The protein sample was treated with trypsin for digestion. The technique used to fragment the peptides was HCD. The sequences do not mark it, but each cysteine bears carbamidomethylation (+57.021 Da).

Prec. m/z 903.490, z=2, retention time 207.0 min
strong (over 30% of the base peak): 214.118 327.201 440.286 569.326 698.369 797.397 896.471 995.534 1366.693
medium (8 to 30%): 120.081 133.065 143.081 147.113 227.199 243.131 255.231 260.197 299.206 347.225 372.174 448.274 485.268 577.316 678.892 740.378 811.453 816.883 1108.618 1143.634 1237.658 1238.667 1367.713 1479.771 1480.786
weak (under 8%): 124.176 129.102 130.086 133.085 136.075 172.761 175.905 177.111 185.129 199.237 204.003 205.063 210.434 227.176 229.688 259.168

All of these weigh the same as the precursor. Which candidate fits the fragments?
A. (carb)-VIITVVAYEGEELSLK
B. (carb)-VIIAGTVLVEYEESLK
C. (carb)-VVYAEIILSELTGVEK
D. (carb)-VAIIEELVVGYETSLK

Choice D, (carb)-VAIIEELVVGYETSLK. Matched b and y ion counts: 4 for A, 6 for B, 2 for C and 20 for D.

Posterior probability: 99%
Fragment ions:
ion	m/z
y1	147.113
y2	260.197
y3	347.225
y4	448.274
y5	577.316
y6	740.378
y7	797.397
y8	896.471
y9	995.534
y10	1108.618
y11	1237.658
y12	1366.693
y13	1479.771
b1	143.081
b2	214.118
b3	327.201
b4	440.286
b5	569.326
b6	698.369
b7	811.453
y1-H2O	129.102
y1-NH3	130.086
a3	299.206
int AI	185.129
int II	227.176
int IE	243.131
int IEE	372.174
Imm-Y	136.075
y11 isotope	1238.667
y13 isotope	1480.786